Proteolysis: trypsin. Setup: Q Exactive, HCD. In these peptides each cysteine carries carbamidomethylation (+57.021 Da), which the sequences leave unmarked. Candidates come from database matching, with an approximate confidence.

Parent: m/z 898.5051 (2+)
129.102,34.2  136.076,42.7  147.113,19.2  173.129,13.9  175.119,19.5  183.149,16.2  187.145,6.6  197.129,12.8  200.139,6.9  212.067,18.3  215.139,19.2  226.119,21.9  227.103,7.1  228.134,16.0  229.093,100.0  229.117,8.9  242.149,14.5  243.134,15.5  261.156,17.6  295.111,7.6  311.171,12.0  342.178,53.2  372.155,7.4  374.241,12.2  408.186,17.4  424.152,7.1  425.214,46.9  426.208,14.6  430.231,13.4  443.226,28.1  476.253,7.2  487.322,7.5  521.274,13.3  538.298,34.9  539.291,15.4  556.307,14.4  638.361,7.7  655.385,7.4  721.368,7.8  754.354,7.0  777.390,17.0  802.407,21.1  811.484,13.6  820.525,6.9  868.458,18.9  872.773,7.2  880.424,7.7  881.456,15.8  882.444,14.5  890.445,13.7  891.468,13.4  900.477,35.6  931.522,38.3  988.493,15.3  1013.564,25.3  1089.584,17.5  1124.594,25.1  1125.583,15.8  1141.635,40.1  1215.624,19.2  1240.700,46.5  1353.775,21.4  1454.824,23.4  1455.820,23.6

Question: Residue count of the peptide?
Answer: The peptide is 17 residues long.

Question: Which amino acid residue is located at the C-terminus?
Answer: The residue is lysine (K).

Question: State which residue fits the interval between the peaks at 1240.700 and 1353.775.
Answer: Gap of 113.075 observed, consistent with residue mass 113.084 for leucine or isoleucine (L/I).

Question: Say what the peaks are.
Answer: 229.093 -> b2, 342.178 -> b3, 425.214 -> b4-H2O, 1240.700 -> y12, 538.298 -> b5-H2O, 129.102 -> y1-H2O, 443.226 -> b4, 1013.564 -> y10, 1124.594 -> y11-NH3, 1455.820 -> y14 isotope, 1454.824 -> y14, 1353.775 -> y13, 147.113 -> y1, 215.139 -> int(IT), 212.067 -> b2-NH3, 261.156 -> y2, 228.134 -> int(NI), 556.307 -> b5, 197.129 -> int(IT-H2O), 374.241 -> y3, 487.322 -> y4, 655.385 -> b6, 200.139 -> int(NI-CO), 187.145 -> int(IT-CO)

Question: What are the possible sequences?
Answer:
  NNITLVQDPATAALLNK | 99%

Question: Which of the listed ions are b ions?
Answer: b2, b3, b4, b5 and b6.

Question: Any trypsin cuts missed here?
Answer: No missed cleavages.